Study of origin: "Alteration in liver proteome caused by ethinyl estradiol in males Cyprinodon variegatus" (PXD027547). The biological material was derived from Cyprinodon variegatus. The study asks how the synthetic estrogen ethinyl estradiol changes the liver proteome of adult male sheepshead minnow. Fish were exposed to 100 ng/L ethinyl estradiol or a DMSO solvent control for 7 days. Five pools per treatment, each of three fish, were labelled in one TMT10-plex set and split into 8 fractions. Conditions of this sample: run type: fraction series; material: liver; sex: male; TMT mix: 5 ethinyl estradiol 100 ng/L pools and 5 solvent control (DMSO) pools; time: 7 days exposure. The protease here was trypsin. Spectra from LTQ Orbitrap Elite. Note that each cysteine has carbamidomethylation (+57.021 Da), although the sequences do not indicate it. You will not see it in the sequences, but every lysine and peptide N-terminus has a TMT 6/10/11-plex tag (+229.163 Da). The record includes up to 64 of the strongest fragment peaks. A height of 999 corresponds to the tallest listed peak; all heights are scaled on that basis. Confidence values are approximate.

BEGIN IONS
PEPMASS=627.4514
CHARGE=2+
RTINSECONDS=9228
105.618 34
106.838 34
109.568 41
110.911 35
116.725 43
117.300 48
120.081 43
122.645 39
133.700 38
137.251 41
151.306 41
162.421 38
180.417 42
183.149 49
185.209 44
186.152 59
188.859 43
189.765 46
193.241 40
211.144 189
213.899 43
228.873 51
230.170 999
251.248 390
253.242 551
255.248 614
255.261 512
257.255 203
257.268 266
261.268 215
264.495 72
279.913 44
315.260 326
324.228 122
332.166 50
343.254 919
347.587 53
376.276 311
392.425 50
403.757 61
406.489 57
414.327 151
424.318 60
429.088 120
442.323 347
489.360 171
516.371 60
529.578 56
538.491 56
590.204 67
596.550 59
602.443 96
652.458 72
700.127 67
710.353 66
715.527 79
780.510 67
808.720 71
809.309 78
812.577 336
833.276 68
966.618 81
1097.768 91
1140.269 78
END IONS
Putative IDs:
#1 LVPLILK, 0.50
#2 LVPLLLK, 0.50
Ion assignments for the first candidate:
  230.170 tag ion
  315.260 a1
  324.228 internal PLI
  343.254 b1
  376.276 y1
  414.327 a2
  442.323 b2
  489.360 y2
  602.443 y3
  652.458 b4
  715.527 y4
  812.577 y5